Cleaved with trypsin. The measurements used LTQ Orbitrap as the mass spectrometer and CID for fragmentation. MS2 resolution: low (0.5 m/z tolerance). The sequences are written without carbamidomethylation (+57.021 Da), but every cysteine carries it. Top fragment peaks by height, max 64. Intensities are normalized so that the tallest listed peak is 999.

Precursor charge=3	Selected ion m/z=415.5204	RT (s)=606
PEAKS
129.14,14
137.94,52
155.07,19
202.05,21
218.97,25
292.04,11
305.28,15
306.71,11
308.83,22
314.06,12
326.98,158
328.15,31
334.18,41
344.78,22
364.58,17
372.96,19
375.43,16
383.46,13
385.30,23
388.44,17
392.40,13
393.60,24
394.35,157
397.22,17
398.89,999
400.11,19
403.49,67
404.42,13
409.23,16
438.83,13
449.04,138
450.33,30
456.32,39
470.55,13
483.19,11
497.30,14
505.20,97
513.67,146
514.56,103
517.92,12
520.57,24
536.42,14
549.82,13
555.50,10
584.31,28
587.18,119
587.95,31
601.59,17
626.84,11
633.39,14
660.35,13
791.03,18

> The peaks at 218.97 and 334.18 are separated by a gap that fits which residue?
They sit 115.21 apart, and that matches aspartate (D) (residue mass 115.03).

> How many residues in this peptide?
Residue count: 11.

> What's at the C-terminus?
Lysine, written K.

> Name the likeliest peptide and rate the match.
  AM[Oxidation]DDYKAETGK (firm, 99%)

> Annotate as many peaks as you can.
- b2, 218.97
- b3, 334.18
- y7^2, 398.89
- b4, 449.04
- y8^2, 456.32
- y5, 505.20
- y9^2, 513.67
- y10^2, 587.18